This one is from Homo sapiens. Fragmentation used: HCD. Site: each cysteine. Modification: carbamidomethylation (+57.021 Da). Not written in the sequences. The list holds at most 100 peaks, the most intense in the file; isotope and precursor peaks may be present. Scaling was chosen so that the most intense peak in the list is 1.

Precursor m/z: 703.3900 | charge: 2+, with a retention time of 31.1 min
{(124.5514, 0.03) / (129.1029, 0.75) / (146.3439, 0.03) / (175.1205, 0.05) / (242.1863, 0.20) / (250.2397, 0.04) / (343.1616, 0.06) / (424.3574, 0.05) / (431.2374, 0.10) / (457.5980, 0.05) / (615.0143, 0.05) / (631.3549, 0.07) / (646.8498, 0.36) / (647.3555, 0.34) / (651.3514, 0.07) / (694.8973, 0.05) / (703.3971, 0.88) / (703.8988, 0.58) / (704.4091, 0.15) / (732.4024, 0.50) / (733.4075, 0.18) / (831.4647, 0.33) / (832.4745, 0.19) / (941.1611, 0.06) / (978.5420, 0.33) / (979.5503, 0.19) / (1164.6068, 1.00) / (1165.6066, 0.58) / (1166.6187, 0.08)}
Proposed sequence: LKGEFVTTVQQR
Confidence: good, 90%
PTMs: none; Mass error: -5.0 ppm; Cleavages seen: 8 of 11; Source protein: Malate dehydrogenase, cytoplasmic (MDH1, P40925); Residues: 219-230; Precursor neutral mass: 1404.765 Da; Order not fixed by the main ion series: G3-E4, T8-V9
Identified fragments:
175.1205	y1
431.2374	y3
631.3549	y5
732.4024	y6
831.4647	y7
978.5420	y8
1164.6068	y10
646.8498	y11++
242.1863	b2
703.3971	precursor++
647.3555	y11++ isotope
703.8988	precursor++ isotope
733.4075	y6 isotope
832.4745	y7 isotope
979.5503	y8 isotope
1165.6066	y10 isotope
1166.6187	y10 2nd isotope